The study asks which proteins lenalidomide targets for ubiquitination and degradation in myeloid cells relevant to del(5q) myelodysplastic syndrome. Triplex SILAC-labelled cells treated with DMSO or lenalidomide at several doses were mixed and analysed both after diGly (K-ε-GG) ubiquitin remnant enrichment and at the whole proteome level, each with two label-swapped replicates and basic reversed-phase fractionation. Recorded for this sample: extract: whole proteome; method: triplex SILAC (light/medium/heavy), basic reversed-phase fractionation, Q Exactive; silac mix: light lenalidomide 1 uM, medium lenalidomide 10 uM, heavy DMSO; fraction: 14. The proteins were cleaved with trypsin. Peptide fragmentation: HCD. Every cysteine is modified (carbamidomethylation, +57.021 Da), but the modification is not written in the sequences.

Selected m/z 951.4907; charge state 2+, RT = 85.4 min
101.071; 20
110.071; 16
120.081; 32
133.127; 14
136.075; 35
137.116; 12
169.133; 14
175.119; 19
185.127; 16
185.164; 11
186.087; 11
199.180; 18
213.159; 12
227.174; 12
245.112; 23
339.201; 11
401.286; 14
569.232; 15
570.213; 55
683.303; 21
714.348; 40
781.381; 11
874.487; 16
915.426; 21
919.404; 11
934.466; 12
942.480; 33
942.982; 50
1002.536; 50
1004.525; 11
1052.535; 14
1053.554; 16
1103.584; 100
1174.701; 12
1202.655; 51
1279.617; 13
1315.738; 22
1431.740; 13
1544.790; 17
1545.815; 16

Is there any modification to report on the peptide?
No reportable modification.

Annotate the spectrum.
y10+ 1103.584, b5-NH3+ 570.213, y11+ 1202.655, y9+ 1002.536, prec-NH3++ 942.982, prec-H2O++ 942.480, y12+ 1315.738, b6-NH3+ 683.303, a1+ 101.071, y1+ 175.119, int(II-CO) 199.180, y7+ 874.487, b5-H2O+ 569.232, y3+ 401.286, int(LV) 213.159, int(II) 227.174, int(LV-CO) 185.164, int(AN) 186.087, b7-H2O+ 781.381

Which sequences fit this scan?
QTQNDLVTGANLMDIIR (confident, 99%)

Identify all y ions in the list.
y1, y3, y7, y9, y10, y11 and y12.

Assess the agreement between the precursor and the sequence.
Taking 951.4911 as the calculated m/z, the error equals -0.4 ppm.

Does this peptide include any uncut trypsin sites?
No missed sites.